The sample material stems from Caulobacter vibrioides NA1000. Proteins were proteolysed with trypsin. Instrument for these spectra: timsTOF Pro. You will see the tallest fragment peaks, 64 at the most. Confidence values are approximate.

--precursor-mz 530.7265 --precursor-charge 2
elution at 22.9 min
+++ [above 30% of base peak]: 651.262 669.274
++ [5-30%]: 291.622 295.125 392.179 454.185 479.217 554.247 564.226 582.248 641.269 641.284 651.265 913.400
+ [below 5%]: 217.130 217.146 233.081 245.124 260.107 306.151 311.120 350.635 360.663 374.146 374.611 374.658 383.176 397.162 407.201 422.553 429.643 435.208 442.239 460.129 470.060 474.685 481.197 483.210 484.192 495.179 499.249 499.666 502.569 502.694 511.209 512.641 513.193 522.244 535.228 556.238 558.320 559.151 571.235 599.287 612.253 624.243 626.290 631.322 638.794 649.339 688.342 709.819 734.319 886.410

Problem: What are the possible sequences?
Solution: HMQGGASPFE
Estimated confidence: confident

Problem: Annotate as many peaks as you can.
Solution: 295.13 is y2, 392.18 is y3, 479.22 is y4, 397.16 is b3, 454.19 is b4, 511.21 is b5, 582.25 is b6, 291.62 is b6^2, 669.27 is b7, 913.40 is b9, 564.23 is b6-18, 651.27 is b7-18, 374.66 is b8-18^2, 483.21 is a5, 554.25 is a6, 641.28 is a7, 260.11 is internal-MQ, 374.15 is internal-MQGG

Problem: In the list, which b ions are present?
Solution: b3, b4, b5, b6, b7 and b9.

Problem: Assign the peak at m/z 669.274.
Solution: That peak, m/z 669.274, is b7: the first 7 residues (HMQGGAS), charge 1+.